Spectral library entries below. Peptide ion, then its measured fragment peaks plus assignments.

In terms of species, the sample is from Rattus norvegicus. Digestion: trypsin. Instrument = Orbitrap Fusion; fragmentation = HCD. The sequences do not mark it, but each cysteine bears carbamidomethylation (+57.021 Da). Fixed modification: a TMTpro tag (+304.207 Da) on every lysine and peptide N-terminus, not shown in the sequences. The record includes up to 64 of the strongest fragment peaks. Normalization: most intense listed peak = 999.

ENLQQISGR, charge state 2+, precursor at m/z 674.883
136.076 103
158.093 358 y1-NH3
175.119 513 y1
179.170 145
212.538 829
212.545 408
230.170 853
232.178 125
233.181 247
242.150 117
248.194 158
257.125 169
272.172 126
276.216 126
302.146 105 y3-NH3
305.214 539 intact tag
319.173 121 y3
322.241 141
323.225 211
331.196 103
388.288 227
406.262 264 a1
420.242 223
432.256 116 y4
434.257 597 b1
445.172 162
446.175 168
448.182 243
451.320 956
467.224 164
475.283 105
477.299 147
485.411 352
543.290 148 y5-NH3
548.300 476 b2
549.284 785
550.389 337
560.315 139 y5
597.277 128
636.316 120
661.384 293 b3
688.371 102 y6
713.453 151
761.450 113 a4
771.385 142
781.370 239
789.444 361 b4
799.380 443
800.483 251
915.505 506 y8
917.502 237 b5
1044.549 144
1119.586 235
1170.585 220
1171.589 232
1173.597 164
1175.610 137
1176.607 289
1187.615 453
1188.545 109
1188.614 989
1191.630 472
1192.631 672
1193.634 999
Estimated confidence: 99%

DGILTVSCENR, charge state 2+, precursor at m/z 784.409
120.081 180
136.076 115
158.092 120 y1-NH3
175.119 310 y1
222.157 97
230.170 317
232.177 91
248.070 64 int SC
248.148 68
255.109 63
272.135 228 y2-NH3
289.162 500 y2
297.201 60
305.214 421 intact tag
323.225 61
348.256 128
373.685 93
376.251 162
382.199 115
388.288 243
392.246 94 a1
394.254 177
405.278 87
406.298 78
420.241 369 b1
429.200 71
437.715 156
451.320 385
477.262 223 b2
491.279 72
503.279 140
511.249 61
522.357 131
562.352 254 a3
590.347 333 b3
593.393 113
604.362 178
632.322 99
649.346 90
665.266 102 y5
692.462 94
703.431 250 b4
733.406 133
746.365 58
764.336 108 y6
786.468 180 b5-H2O
804.479 110 b5
865.383 112 y7
874.420 94
877.458 188
896.466 67
904.468 62
978.469 136 y8
1131.547 86 y10-NH3
1148.572 999 y10
1389.647 68
1390.649 83
1394.665 85
1395.666 151
1406.666 99
1407.672 320
1410.679 188
1411.686 303
1412.687 486
Estimated confidence: 99%

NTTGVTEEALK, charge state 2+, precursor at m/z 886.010
173.150 51
203.103 32 int TT
230.171 321
231.098 51 int TE
232.177 103
233.180 178
301.556 42
305.214 254 intact tag
360.141 61 int TEE
388.288 104
391.262 143 a1
419.258 629 b1
430.744 33
451.320 999 y1
476.279 60
492.311 135 a2
502.295 45 b2-H2O
520.305 315 b2
564.405 355 y2
577.327 56
593.359 48 a3
603.343 102 b3-H2O
621.354 251 b3
634.349 58
635.442 412 y3
650.378 33 a4
660.364 57 b4-H2O
678.375 513 b4
690.366 41
721.375 32
746.474 62 y4-H2O
749.448 315 a5
764.484 204 y4
777.444 498 b5
839.455 30
860.480 57 b6-H2O
875.517 42 y5-H2O
877.004 30 precursor-H2O++
878.491 169 b6
893.527 74 y5
979.538 30 a7
989.523 90 b7-H2O
994.576 273 y6
1007.534 226 b7
1108.585 67 a8
1118.564 44 b8-H2O
1119.549 38 b8-NH3
1136.576 342 b8
1150.665 91 y8
1189.603 33 b9-H2O
1190.589 35 b9-NH3
1207.612 330 b9
1251.710 41 y9
1320.699 116 b10
1352.756 47 y10
1466.800 50
1592.850 32
1593.849 52
1597.871 61
1609.876 79
1610.872 192
1613.885 74
1614.887 104
1615.893 184
Estimated confidence: 99%

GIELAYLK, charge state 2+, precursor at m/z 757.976
120.081 139
136.076 190 imm Y
153.066 39
157.292 32
158.092 73
169.133 48
175.119 115
175.156 100
201.123 33
210.087 39
215.139 44 int IE-CO
226.119 37
230.170 664
233.180 44
243.134 50 int IE
248.194 48
257.071 40
293.194 37
294.198 44
305.214 321 intact tag
322.241 33
323.225 153
334.242 32 a1
348.257 56
362.236 557 b1
388.288 148
406.263 53
407.281 63
418.298 70
429.229 44
447.324 243 a2
451.320 999 y1
461.305 41
475.320 385 b2
512.175 32
533.325 37
542.316 35
564.404 402 y2
569.342 41
570.345 58
576.368 107 a3
603.364 39
604.363 833 b3
669.114 33
689.451 107 a4
717.446 651 b4
725.158 64
725.194 49
727.467 314 y3
760.489 58 a5
787.482 51
788.483 819 b5
798.505 226 y4
808.896 33
911.587 78 y5
923.552 106 a6
951.546 365 b6
1040.632 59 y6
1064.631 116 b7
1285.778 42
1340.798 45
1356.816 119
1357.818 267
1360.822 51
Estimated confidence: 99%

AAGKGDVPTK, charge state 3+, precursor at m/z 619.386
158.093 147
175.119 609
175.157 64
176.160 72
187.145 81
212.104 65
212.448 375
215.140 82
230.171 748
233.181 122
288.204 95
293.195 73
305.215 314 intact tag
323.225 109
348.257 165 a1
376.252 456 b1
388.289 159
389.251 125
402.870 175
420.242 326
447.289 184 b2
451.321 428 y1
462.874 111
491.296 119
533.328 95
548.373 256
552.368 115 y2
554.835 269 b6++
649.421 712 y3
662.384 67 int GKGD
690.414 69
692.376 76
705.395 68
721.409 76
733.421 82
748.490 277 y4
774.451 87
779.494 82
818.474 999
831.459 68
849.468 146
850.015 114
879.504 65
920.545 76 y6
932.508 96
950.538 259
951.540 276
1021.614 63
1049.606 187
1059.557 84
1060.546 109
1062.564 65
1063.570 73
1065.567 150
1076.573 369
1077.572 539
1080.580 300
1081.586 447
1082.590 509
1083.591 599
1108.661 103 b6
1539.891 213
1541.896 235
1543.899 153
Estimated confidence: 99%

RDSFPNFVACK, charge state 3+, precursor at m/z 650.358
120.081 999 imm F
136.076 150
158.092 83
159.092 88
175.119 414
176.160 86
212.103 340
222.157 112
230.170 559
233.180 83
239.114 82
248.194 90
293.194 188
305.214 494 intact tag
323.225 371
338.236 257
348.257 121
359.171 171 int FPN
376.251 213
388.288 209
391.728 83
404.282 137
419.257 87
436.199 82
451.320 826 y1
453.224 238
475.320 101
497.275 165
511.273 423 b6++
524.262 182
548.372 166
559.316 141 b2-NH3
570.810 525
576.343 168 b2
584.807 241 b7++
611.351 297 y2
620.320 196
624.324 79
634.343 106 b8++
646.347 121 b3-NH3
682.388 623 y3
765.421 114
767.392 77
781.455 159 y4
782.449 219 a4
793.416 339 b4-NH3
810.443 102 b4
863.412 85
887.958 80
895.968 128
896.471 209
982.486 191
1004.512 120 b6-NH3
1021.539 200 b6
1081.554 85
1082.560 123
1140.614 205 a7
1168.606 112 b7
1239.679 197
1310.716 128
1615.776 265
1632.802 509
1660.795 115
1662.799 99
Estimated confidence: 99%